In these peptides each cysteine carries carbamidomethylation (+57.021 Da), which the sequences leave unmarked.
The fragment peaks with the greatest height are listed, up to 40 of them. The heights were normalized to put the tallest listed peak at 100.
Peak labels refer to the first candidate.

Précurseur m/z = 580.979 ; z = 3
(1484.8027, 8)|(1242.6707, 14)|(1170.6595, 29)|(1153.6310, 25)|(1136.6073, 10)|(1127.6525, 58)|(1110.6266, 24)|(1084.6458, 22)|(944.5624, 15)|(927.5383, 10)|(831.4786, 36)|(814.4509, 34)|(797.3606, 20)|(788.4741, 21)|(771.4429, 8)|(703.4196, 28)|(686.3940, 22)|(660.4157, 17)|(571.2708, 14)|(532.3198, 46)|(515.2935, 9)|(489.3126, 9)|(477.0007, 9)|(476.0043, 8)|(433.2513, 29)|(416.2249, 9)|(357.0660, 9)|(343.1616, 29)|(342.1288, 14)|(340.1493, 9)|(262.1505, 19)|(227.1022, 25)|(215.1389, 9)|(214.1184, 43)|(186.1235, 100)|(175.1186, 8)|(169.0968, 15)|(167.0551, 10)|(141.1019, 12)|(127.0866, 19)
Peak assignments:
175.1186 → y1+
262.1505 → y2+
771.4429 → y6+
1153.6310 → y10+
1136.6073 → y10-NH3+
Sequences that fit: {"DLVPYVPGEQPK[Carbamyl]LSR": "very weak"}

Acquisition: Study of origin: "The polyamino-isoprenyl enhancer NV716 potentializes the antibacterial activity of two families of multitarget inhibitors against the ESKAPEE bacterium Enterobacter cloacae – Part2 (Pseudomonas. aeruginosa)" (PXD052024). The sample analysed here came from Pseudomonas aeruginosa BWHPSA046. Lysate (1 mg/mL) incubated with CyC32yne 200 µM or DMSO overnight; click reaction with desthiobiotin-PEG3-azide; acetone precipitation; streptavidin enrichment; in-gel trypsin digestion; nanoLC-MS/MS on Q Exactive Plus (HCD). Sample details: strain: PAO1; material: total cell lysate; extract: streptavidin enrichment of desthiobiotin-clicked proteins. Protease for the digest: trypsin. Acquisition instrument: Q Exactive Plus. Fragment m/z values are singly charged equivalents where a charge could be assigned, and as recorded otherwise.